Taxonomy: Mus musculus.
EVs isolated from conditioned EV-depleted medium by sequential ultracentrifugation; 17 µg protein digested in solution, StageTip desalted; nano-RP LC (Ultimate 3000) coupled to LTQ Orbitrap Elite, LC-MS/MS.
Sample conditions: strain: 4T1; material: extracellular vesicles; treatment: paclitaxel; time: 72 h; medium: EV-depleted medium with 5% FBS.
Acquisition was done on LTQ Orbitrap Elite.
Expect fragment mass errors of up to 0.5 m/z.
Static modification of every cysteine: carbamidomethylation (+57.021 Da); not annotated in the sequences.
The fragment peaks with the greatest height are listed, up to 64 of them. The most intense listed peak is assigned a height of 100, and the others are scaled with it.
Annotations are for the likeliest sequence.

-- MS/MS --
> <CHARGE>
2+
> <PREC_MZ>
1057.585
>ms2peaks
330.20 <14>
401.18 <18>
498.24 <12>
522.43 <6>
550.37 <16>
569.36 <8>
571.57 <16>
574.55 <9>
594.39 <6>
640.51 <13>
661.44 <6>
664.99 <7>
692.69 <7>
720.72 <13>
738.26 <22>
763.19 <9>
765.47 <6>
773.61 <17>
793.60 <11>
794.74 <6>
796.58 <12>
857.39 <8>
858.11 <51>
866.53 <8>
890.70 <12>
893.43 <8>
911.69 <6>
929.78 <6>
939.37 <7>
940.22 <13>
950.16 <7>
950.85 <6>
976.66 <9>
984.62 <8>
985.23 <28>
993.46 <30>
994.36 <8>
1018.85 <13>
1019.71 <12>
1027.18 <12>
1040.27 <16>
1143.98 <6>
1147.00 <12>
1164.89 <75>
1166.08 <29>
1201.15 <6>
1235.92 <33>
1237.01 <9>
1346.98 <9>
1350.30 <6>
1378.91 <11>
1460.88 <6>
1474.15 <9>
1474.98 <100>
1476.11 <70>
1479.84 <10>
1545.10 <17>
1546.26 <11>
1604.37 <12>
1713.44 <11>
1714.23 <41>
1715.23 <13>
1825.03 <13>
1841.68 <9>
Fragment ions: none
Top hit: unassigned